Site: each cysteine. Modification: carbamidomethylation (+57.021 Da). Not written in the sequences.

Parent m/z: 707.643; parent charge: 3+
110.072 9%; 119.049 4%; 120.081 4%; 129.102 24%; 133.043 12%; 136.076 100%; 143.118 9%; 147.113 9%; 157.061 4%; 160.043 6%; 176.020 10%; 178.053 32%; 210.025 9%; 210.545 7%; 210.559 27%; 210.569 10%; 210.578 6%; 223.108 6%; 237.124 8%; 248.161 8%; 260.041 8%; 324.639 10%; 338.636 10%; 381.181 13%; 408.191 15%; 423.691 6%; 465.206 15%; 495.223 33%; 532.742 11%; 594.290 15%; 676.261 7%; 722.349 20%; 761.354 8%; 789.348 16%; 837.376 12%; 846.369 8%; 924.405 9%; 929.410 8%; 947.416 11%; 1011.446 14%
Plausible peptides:
1) CQRCALGTYSSDGAVSCTK: 99%
Modified residues: only the fixed ones; Theoretical neutral mass: 2119.9085 Da; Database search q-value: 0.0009; Order taken from the database: C1-A5, G13-A14
Marked peaks:
110.072 9% = unassigned; 119.049 4% = unassigned; 120.081 4% = unassigned; 129.102 24% = y1-18; 133.043 12% = a1; 136.076 100% = Y immonium; 143.118 9% = unassigned; 147.113 9% = y1; 157.061 4% = unassigned; 160.043 6% = unassigned; 176.020 10% = unassigned; 178.053 32% = unassigned; 210.025 9% = unassigned; 210.545 7% = unassigned; 210.559 27% = unassigned; 210.569 10% = unassigned; 210.578 6% = unassigned; 223.108 6% = unassigned; 237.124 8% = unassigned; 248.161 8% = y2; 260.041 8% = unassigned; 324.639 10% = unassigned; 338.636 10% = b5^2+; 381.181 13% = unassigned; 408.191 15% = y3; 423.691 6% = b7^2+; 465.206 15% = b8-18^2+; 495.223 33% = y4; 532.742 11% = unassigned; 594.290 15% = y5; 676.261 7% = b5; 722.349 20% = y7; 761.354 8% = a6; 789.348 16% = b6; 837.376 12% = y8; 846.369 8% = b7; 924.405 9% = y9; 929.410 8% = b8-18; 947.416 11% = b8; 1011.446 14% = y10

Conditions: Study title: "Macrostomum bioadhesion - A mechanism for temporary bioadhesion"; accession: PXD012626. Material from Macrostomum lignano was analysed. Proteins were subjected to digestion with trypsin. Fragmentation by HCD; spectra measured on Q Exactive.